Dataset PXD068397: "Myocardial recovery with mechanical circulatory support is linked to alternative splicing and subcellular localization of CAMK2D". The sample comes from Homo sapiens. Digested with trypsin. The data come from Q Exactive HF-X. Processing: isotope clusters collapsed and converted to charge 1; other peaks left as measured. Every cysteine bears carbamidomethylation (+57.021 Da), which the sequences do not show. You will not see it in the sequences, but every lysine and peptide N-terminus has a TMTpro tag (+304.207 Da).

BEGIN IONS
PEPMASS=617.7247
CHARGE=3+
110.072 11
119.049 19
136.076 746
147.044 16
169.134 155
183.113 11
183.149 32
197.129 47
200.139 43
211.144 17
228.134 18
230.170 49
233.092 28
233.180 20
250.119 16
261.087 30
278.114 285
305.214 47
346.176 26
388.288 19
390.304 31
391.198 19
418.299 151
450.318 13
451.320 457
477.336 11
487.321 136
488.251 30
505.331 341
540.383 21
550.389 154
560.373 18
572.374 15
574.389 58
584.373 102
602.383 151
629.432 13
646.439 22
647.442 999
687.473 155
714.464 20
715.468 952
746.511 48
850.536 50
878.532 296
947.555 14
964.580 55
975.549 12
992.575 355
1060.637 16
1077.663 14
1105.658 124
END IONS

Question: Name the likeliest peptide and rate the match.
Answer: LSPIYNLVPVK, 0.99

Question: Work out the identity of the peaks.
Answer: 136.08 is Imm-Y, 169.13 is internal VP-CO, 183.15 is internal PI-CO, 197.13 is internal VP, 200.14 is internal NL-CO, 211.14 is internal PI, 228.13 is internal NL, 250.12 is internal YN-CO, 278.11 is internal YN, 305.21 is cleaved tag, 390.30 is a1, 391.20 is internal IYN, 418.30 is b1, 451.32 is y1, 477.34 is a2, 487.32 is y6²⁺, 488.25 is internal PIYN, 505.33 is b2, 550.39 is y2, 574.39 is a3, 584.37 is b3-H2O, 602.38 is b3, 629.43 is y3-H2O, 647.44 is y3, 687.47 is a4, 715.47 is b4, 746.51 is y4, 850.54 is a5, 878.53 is b5, 964.58 is a6, 975.55 is b6-NH3, 992.58 is b6, 1077.66 is a7, 1105.66 is b7